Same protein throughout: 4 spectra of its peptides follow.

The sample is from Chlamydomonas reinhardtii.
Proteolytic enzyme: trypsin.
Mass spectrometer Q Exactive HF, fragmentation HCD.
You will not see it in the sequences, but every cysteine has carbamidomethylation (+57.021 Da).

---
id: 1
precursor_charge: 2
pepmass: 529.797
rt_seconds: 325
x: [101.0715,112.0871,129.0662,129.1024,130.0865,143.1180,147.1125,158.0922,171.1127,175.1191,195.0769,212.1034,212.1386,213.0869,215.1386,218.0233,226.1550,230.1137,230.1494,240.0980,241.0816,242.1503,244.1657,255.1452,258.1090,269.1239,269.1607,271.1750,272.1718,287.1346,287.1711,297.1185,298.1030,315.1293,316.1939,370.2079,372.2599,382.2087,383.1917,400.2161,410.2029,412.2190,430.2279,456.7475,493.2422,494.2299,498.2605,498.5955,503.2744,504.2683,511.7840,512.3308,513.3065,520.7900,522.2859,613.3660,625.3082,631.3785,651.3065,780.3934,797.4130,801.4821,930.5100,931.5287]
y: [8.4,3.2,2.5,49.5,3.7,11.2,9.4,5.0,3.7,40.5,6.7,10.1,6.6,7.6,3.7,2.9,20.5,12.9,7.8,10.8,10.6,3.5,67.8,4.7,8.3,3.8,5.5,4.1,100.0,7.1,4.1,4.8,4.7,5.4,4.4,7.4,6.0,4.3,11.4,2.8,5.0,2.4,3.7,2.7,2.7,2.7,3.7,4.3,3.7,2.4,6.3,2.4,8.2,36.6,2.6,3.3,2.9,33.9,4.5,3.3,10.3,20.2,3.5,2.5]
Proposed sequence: QEGLTGTKPK (99%)
Assignments: 101.0715 = a1 | 129.1024 = y1-H2O | 130.0865 = y1-NH3 | 143.1180 = internal GL-CO | 147.1125 = y1 | 171.1127 = internal GL | 212.1386 = internal TK-H2O | 215.1386 = internal LT | 226.1550 = y2-H2O | 230.1137 = a2 | 230.1494 = internal TK | 240.0980 = b2-H2O | 241.0816 = b2-NH3 | 244.1657 = y2 | 258.1090 = b2 | 269.1607 = internal GTK-H2O | 287.1346 = a3 | 287.1711 = internal GTK | 297.1185 = b3-H2O | 298.1030 = b3-NH3 | 315.1293 = b3 | 316.1939 = y6++ | 372.2599 = y3 | 410.2029 = b4-H2O | 456.7475 = b9++ | 513.3065 = y5-NH3 | 520.7900 = p-H2O++ | 613.3660 = y6-H2O | 631.3785 = y6 | 797.4130 = b8-H2O | 801.4821 = y8

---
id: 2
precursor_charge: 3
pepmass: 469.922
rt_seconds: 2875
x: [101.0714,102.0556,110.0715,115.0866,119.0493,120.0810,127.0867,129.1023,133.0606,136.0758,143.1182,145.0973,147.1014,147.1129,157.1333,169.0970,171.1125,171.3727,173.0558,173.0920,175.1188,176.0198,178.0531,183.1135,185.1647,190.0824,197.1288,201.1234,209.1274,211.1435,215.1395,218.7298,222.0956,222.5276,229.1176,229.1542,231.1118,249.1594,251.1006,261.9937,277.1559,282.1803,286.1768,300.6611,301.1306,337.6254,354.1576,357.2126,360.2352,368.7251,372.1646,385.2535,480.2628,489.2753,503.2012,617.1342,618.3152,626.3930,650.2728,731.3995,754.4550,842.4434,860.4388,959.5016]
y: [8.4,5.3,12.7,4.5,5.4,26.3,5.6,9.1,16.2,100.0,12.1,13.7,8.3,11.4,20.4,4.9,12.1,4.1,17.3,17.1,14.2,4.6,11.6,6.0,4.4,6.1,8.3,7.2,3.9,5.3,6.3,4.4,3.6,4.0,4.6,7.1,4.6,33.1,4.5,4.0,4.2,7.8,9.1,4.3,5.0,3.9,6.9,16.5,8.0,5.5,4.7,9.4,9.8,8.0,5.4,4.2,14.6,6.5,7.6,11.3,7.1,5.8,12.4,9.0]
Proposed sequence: YLTAVEIEEGRK (99%)
Assignments: 102.0556 = E immonium | 129.1023 = y1-H2O | 136.0758 = Y immonium | 147.1129 = y1 | 249.1594 = a2 | 277.1559 = b2 | 286.1768 = internal LTA | 300.6611 = y5-H2O++ | 360.2352 = y3 | 480.2628 = y8++ | 489.2753 = y4 | 618.3152 = y5 | 731.3995 = y6 | 842.4434 = y7-H2O | 860.4388 = y7 | 959.5016 = y8

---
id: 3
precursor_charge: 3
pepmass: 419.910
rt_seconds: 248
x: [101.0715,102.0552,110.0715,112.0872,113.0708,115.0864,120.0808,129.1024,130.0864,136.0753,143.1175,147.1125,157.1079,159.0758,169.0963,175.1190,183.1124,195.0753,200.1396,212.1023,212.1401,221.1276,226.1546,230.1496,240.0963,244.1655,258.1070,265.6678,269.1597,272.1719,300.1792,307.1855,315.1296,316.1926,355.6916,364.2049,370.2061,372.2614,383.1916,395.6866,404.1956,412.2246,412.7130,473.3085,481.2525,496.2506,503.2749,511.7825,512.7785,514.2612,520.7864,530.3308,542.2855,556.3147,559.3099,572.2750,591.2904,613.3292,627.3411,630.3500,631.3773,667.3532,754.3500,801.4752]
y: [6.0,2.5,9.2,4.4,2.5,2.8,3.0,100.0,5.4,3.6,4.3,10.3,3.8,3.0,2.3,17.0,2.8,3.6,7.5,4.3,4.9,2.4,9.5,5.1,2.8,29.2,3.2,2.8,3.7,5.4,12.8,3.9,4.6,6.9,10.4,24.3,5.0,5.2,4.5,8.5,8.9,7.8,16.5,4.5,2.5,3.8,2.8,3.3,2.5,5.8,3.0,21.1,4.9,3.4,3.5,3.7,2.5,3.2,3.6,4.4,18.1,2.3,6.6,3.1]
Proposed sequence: AKQEGLTGTKPK (99%)
Assignments: 101.0715 = Q immonium | 102.0552 = E immonium | 129.1024 = y1-H2O | 130.0864 = y1-NH3 | 147.1125 = y1 | 183.1124 = b2-NH3 | 200.1396 = b2 | 226.1546 = y2-H2O | 244.1655 = y2 | 265.6678 = y5++ | 307.1855 = y6-H2O++ | 315.1296 = internal QEG | 316.1926 = y6++ | 355.6916 = b7-H2O++ | 372.2614 = y3 | 473.3085 = y4 | 496.2506 = b5-H2O | 514.2612 = b5 | 520.7864 = y10-H2O++ | 530.3308 = y5 | 556.3147 = b11++ | 627.3411 = b6 | 631.3773 = y6 | 801.4752 = y8

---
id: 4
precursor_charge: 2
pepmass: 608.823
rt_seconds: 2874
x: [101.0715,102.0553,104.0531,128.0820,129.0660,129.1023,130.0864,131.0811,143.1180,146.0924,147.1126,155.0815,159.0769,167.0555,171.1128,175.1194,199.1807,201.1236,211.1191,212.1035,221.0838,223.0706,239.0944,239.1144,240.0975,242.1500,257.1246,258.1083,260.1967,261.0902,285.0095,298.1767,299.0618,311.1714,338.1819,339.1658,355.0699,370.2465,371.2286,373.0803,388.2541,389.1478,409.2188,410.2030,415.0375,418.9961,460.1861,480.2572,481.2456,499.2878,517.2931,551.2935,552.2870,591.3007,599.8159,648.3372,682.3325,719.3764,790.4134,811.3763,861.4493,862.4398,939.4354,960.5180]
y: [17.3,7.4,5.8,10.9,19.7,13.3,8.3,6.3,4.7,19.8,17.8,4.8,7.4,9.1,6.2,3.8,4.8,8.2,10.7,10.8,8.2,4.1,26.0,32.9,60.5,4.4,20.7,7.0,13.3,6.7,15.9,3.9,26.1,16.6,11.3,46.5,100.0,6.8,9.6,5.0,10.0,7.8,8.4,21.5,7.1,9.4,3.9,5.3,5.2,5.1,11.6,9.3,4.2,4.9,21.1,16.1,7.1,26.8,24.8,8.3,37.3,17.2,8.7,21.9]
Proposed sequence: QQVAAAMEQLK (99%)
Assignments: 101.0715 = a1 | 102.0553 = E immonium | 104.0531 = M immonium | 129.1023 = y1-H2O | 130.0864 = y1-NH3 | 143.1180 = internal VA-CO | 147.1126 = y1 | 171.1128 = internal VA | 239.1144 = b2-H2O | 240.0975 = b2-NH3 | 242.1500 = internal QL | 257.1246 = b2 | 258.1083 = internal EQ | 260.1967 = y2 | 261.0902 = internal ME | 338.1819 = b3-H2O | 339.1658 = b3-NH3 | 370.2465 = y3-H2O | 371.2286 = y3-NH3 | 388.2541 = y3 | 389.1478 = internal MEQ | 409.2188 = b4-H2O | 410.2030 = b4-NH3 | 460.1861 = internal AMEQ | 480.2572 = b5-H2O | 499.2878 = y4-H2O | 517.2931 = y4 | 551.2935 = b6-H2O | 599.8159 = p-H2O++ | 648.3372 = y5 | 682.3325 = b7-H2O | 719.3764 = y6 | 790.4134 = y7 | 811.3763 = b8-H2O | 861.4493 = y8 | 939.4354 = b9-H2O | 960.5180 = y9

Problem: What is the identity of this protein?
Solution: Flagellar associated protein (CHLRE_03g171900v5, A0A2K3DX53).

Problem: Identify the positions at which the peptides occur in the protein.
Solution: AKQEGLTGTKPK (23-34), QEGLTGTKPK (25-34), YLTAVEIEEGRK (392-403), QQVAAAMEQLK (497-507).

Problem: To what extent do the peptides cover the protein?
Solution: 7% of the protein: 35 of 535 residues.